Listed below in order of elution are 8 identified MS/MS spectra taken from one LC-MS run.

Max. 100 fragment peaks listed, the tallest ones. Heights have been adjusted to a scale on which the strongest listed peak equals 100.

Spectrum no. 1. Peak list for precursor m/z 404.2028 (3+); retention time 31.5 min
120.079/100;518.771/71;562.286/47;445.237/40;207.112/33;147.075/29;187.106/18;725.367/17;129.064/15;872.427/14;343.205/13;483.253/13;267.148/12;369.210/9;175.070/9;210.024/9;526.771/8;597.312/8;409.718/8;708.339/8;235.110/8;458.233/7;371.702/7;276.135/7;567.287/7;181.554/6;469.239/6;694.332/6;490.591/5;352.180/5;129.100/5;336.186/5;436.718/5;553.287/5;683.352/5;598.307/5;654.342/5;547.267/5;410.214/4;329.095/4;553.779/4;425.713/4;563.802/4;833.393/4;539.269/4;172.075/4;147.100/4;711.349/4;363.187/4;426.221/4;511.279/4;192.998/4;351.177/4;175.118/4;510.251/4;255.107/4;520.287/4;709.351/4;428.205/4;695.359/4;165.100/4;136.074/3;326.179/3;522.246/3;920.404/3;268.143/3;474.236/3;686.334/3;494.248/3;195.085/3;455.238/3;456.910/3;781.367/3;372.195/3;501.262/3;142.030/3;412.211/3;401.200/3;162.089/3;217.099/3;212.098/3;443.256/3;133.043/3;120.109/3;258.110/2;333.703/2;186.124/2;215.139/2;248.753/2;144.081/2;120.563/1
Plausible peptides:
#1 SSFFQRDRPA | almost certain
Mods: none
Protein match: Proline-rich protein 4 (PRR4, Q16378)
Protein positions: 116-125
Measured neutral mass: 1209.587 Da
Peak labels:
  120.08 imm(F)
  147.08 a2
  175.07 b2
  187.11 y2
  276.14 int. FQ
  326.18 y3-NH3
  343.21 y3
  363.19 y6-NH3++
  371.70 y6++
  436.72 y7-NH3++
  445.24 y7++
  458.23 y4
  510.25 y8-NH3++
  518.77 y8++
  553.29 y9-H2O++
  553.78 y9-NH3++
  562.29 y9++
  597.31 y5-NH3
  725.37 y6-NH3
  872.43 y7-NH3

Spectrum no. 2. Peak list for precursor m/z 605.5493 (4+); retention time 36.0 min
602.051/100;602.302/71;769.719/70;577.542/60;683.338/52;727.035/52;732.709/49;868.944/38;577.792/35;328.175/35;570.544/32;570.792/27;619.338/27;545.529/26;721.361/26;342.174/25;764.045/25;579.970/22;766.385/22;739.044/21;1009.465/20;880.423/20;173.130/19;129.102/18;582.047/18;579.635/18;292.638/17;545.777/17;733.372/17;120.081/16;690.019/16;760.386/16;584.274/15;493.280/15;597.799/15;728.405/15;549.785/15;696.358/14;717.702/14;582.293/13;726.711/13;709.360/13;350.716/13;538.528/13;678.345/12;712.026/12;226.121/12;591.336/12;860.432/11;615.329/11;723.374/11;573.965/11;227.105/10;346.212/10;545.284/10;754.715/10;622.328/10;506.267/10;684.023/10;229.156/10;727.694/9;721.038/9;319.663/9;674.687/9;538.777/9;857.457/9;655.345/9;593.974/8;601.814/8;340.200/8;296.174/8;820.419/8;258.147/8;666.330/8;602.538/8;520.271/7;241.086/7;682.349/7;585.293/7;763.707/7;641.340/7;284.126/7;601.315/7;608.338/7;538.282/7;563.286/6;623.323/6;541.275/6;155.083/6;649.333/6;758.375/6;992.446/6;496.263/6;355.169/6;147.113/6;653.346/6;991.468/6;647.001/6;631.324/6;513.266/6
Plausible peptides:
#1 KGM(ox)HGGVPGGKQFIENGSEFAQK | almost certain
Mods: oxidation on M3
Protein match: Extracellular glycoprotein lacritin (LACRT, Q9GZZ8)
Protein positions: 104-126
Measured neutral mass: 2418.168 Da
Peak labels:
  120.08 imm(F)
  129.10 y1-H2O
  147.11 y1
  227.11 b4-NH3++
  258.15 y2-NH3
  284.13 b6-NH3++
  292.64 b6++
  340.20 int. PGGK
  342.17 b7++
  346.21 y3
  493.28 y4
  520.27 b6-CH4SO
  579.64 y16+++
  579.97 y16+++ 13C
  584.27 b6
  615.33 int. PGGKQF
  619.34 b7-CH4SO
  622.33 y5
  649.33 b13++
  655.35 a7
  683.34 b7
  696.36 y20+++
  709.36 y6
  758.38 b22+++
  766.39 y7
  820.42 y15++
  860.43 y16-NH3++
  868.94 y16++
  880.42 y8
  991.47 y9-H2O
  992.45 y9-NH3
  1009.47 y9

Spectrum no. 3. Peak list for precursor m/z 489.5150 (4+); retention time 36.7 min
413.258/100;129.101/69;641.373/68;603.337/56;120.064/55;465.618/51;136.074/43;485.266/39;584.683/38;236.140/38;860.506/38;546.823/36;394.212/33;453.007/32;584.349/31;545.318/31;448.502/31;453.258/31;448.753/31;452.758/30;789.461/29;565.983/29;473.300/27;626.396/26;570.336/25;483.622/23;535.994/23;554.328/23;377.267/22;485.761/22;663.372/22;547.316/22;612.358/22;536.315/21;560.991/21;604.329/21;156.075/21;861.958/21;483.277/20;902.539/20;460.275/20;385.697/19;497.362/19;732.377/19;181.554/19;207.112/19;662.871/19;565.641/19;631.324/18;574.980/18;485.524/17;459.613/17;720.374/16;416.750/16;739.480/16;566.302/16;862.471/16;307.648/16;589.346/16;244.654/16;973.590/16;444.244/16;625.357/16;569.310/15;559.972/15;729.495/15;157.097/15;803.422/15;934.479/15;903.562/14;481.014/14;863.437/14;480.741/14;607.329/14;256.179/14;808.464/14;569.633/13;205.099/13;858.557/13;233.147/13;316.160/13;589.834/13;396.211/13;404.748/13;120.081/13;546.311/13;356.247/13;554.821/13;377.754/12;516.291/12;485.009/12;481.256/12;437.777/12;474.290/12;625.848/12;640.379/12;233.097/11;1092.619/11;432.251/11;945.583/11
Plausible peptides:
#1 KKC(cam)VDTMAYEKRVLIT | almost certain
Mods: carbamidomethylation on C3
Protein match: Secretoglobin family 1D member 1 (SCGB1D1, O95968)
Protein positions: 63-78
Measured neutral mass: 1954.031 Da
Peak labels:
  120.06 y1
  129.10 b2++
  136.07 imm(Y)
  233.15 y2
  307.65 b5-NH3++
  316.16 b5++
  356.25 y6-H2O++
  485.01 p-H2O++++
  485.27 p-NH3++++
  516.29 b4
  546.82 y9++
  574.98 b14+++
  603.34 y10-H2O++
  631.32 b5
  662.87 y11++
  663.37 y11++ 13C
  720.37 y12++
  729.50 y6
  732.38 b6
  858.56 y7
  861.96 b14++
  1092.62 y9

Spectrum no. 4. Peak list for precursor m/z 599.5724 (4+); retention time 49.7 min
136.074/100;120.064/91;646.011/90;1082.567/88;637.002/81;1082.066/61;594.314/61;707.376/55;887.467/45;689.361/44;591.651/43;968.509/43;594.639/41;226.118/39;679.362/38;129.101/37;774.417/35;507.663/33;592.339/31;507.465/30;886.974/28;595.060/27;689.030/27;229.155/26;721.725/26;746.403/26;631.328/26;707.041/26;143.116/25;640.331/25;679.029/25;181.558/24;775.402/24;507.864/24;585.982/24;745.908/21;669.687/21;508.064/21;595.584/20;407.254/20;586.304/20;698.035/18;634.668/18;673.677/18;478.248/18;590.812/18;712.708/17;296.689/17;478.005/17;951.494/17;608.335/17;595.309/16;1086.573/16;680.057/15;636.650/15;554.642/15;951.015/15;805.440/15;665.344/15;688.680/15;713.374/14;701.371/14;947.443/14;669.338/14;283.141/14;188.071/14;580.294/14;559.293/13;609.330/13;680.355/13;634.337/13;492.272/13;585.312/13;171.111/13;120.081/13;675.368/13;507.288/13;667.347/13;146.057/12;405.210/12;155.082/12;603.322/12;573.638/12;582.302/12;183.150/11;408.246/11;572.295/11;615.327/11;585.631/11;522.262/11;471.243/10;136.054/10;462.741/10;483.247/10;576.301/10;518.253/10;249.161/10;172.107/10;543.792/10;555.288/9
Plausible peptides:
#1 RLHGKTTYEKYLGPQYVAGIT | almost certain
Mods: none
Protein match: Lactotransferrin (LTF, P02788)
Protein positions: 671-691
Measured neutral mass: 2394.260 Da
Peak labels:
  120.06 y1
  136.07 imm(Y)
  283.14 int. GPQ
  296.69 b5++
  407.25 b3
  543.79 b9++
  591.65 b15+++
  595.06 p-H2O++++
  595.31 p-NH3++++
  646.01 b16+++
  679.03 b17+++
  679.36 b17+++ 13C
  680.36 b11-H2O++
  689.36 b11++
  721.73 b19+++
  745.91 b12++
  746.40 b12++ 13C
  774.42 b13++
  886.97 b15++
  887.47 y9-H2O
  968.51 b16++
  1082.07 b19++
  1082.57 b19++ 13C
  1086.57 b9

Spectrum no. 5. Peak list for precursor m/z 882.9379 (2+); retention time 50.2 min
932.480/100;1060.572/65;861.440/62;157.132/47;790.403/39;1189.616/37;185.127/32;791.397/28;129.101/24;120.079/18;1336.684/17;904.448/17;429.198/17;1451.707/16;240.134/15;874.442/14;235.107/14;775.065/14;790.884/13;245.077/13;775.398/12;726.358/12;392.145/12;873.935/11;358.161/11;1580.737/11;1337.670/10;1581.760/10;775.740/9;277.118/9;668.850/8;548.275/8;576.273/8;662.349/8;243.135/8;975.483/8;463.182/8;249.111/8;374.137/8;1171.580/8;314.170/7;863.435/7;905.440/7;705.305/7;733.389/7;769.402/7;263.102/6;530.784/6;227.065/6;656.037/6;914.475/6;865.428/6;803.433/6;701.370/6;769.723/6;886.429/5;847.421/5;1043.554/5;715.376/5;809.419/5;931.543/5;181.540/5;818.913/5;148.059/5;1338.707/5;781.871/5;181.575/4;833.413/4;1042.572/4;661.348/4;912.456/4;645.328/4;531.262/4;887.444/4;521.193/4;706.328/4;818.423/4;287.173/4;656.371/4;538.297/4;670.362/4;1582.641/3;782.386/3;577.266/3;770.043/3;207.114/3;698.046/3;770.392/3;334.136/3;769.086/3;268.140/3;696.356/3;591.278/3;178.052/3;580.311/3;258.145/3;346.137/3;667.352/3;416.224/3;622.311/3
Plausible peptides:
#1 ALEDFEKAAGARGLSTE | almost certain
Mods: none
Measured neutral mass: 1763.861 Da
Peak labels:
  120.08 imm(F)
  148.06 y1
  157.13 a2
  185.13 b2
  227.07 int. ED-H2O
  235.11 int. DF-CO
  240.13 int. EK-H2O
  243.14 int. LE
  245.08 int. ED
  249.11 y2
  258.15 int. EK
  263.10 int. DF
  277.12 int. FE
  314.17 b3
  358.16 int. LED
  374.14 int. EDF-H2O
  392.15 int. EDF
  429.20 b4
  530.78 y11++
  548.28 a5
  576.27 b5
  645.33 y6-NH3
  662.35 y6
  668.85 y13++
  705.31 b6
  715.38 b14++
  726.36 y14++
  733.39 y7
  781.87 y15-H2O++
  790.40 y8
  790.88 y15++
  809.42 b16++
  833.41 b7
  847.42 y16++
  861.44 y9
  873.94 p-H2O++
  874.44 p-NH3++
  886.43 b8-H2O
  904.45 b8
  914.48 y10-H2O
  932.48 y10
  975.48 b9
  1042.57 y11-H2O
  1043.55 y11-NH3
  1060.57 y11
  1189.62 y12
  1336.68 y13
  1451.71 y14
  1580.74 y15

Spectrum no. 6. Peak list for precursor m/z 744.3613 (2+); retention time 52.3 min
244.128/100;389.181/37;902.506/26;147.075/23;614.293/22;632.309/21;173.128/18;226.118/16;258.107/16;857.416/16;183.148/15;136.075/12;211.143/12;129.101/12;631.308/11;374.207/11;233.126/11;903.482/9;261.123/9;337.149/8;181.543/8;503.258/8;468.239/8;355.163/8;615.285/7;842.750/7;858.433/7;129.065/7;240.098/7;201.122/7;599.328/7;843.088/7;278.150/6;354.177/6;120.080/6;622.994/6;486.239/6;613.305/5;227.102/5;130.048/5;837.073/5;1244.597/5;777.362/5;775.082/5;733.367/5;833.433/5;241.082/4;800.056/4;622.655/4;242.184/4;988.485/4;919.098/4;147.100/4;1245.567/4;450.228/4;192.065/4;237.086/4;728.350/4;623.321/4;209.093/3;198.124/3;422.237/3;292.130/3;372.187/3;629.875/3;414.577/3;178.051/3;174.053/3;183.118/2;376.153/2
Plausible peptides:
#1 EQPLYPQPYQPQ | almost certain
Mods: none
Protein match: Statherin (STATH, P02808)
Protein positions: 45-56
Measured neutral mass: 1486.708 Da
Peak labels:
  129.07 y1-H2O
  130.05 y1-NH3
  136.08 imm(Y)
  147.08 y1
  183.15 int. PL-CO
  211.14 int. PL
  226.12 y2-H2O
  227.10 y2-NH3
  233.13 int. YP-CO
  240.10 b2-H2O
  241.08 b2-NH3
  244.13 y2
  258.11 b2
  261.12 int. YP
  292.13 int. YQ
  337.15 b3-H2O
  354.18 y3-H2O
  355.16 b3
  372.19 y3
  374.21 int. PLY
  389.18 int. YPQ
  450.23 b4-H2O
  468.24 b4
  613.31 b5-H2O
  614.29 b5-NH3
  615.29 y5-NH3
  631.31 b5
  632.31 y5
  728.35 b6
  857.42 y7
  1244.60 b10

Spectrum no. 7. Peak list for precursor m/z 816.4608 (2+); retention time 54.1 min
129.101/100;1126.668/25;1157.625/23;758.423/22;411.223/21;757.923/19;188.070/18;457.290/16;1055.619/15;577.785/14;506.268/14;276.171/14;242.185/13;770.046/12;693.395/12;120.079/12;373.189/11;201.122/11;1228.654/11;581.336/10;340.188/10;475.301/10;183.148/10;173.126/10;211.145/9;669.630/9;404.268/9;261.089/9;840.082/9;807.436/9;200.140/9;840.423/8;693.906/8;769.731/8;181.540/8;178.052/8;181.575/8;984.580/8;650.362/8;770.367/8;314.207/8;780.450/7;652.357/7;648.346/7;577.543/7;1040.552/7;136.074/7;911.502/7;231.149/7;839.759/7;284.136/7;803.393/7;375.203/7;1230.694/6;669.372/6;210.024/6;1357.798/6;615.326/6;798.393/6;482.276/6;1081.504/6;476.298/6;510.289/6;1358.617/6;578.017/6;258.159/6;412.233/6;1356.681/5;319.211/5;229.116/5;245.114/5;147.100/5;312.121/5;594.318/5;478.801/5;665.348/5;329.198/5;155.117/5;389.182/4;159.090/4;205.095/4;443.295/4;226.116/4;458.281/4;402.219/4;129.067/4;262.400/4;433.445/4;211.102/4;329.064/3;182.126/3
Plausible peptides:
#1 KFKAPLEAVAAKMEV | almost certain
Mods: none
Protein match: Secretoglobin family 1D member 1 (SCGB1D1, O95968)
Protein positions: 48-62
Measured neutral mass: 1630.907 Da
Peak labels:
  120.08 imm(F)
  229.12 y2-H2O
  258.16 b2-H2O
  276.17 b2
  340.19 int. PLE
  389.18 int. KME
  402.22 int. AAKM
  404.27 b3
  411.22 int. APLE
  457.29 b4-H2O
  458.28 b4-NH3
  475.30 b4
  506.27 y4
  510.29 int. PLEAV
  648.35 y6
  693.40 b13++
  757.92 b14++
  758.42 b14++ 13C
  984.58 b9
  1055.62 b10
  1126.67 b11
  1157.63 y11
  1228.65 y12

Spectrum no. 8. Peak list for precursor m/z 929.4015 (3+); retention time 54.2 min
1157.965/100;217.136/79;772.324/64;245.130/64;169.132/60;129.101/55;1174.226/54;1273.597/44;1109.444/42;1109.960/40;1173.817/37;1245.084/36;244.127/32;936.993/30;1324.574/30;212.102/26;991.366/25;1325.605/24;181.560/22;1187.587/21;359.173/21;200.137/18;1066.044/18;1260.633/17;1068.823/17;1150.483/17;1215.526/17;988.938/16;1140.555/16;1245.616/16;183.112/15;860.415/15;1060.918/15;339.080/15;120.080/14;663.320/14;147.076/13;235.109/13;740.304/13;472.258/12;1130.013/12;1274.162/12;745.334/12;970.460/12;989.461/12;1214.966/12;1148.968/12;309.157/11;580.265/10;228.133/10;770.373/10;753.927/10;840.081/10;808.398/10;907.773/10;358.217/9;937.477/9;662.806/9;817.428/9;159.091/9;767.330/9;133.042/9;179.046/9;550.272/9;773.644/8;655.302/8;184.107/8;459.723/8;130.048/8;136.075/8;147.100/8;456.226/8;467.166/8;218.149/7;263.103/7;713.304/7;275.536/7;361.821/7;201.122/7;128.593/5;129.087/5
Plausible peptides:
#1 LMLNPPNFC(cam)EMDGQC(cam)KRDLKC(cam)C(cam) | highly likely
Mods: carbamidomethylation on C9, carbamidomethylation on C15, carbamidomethylation on C21 and carbamidomethylation on C22
Protein match: Antileukoproteinase (SLPI, P03973)
Protein positions: 97-118
Measured neutral mass: 2785.183 Da
Peak labels:
  120.08 imm(F)
  133.04 imm(C(cam))
  179.05 y1
  217.14 a2
  245.13 b2
  339.08 y2
  358.22 b3
  359.17 int. MLN
  456.23 int. MLNP
  467.17 y3
  472.26 b4
  580.27 y4
  662.81 y10++
  1060.92 y16++
  1109.44 y17++
  1148.97 y18-H2O++
  1157.97 y18++
  1324.57 y10

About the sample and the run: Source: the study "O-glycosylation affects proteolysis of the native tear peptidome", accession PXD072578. The sample under study is from Homo sapiens. Endogenous (native) tear fluid peptides were profiled to characterise circulating O-glycopeptides and how O-glycan proximity affects proteolytic cleavage. Tear fluid from two individual donors and one pooled sample was analysed label-free without enzymatic digestion. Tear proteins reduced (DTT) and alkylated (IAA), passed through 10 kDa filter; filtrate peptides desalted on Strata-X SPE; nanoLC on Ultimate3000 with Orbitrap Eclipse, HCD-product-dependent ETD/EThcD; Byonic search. The sample: material: tear fluid; extract: endogenous peptides (10 kDa filtrate). Protease: none. Acquisition: HCD on Orbitrap Eclipse.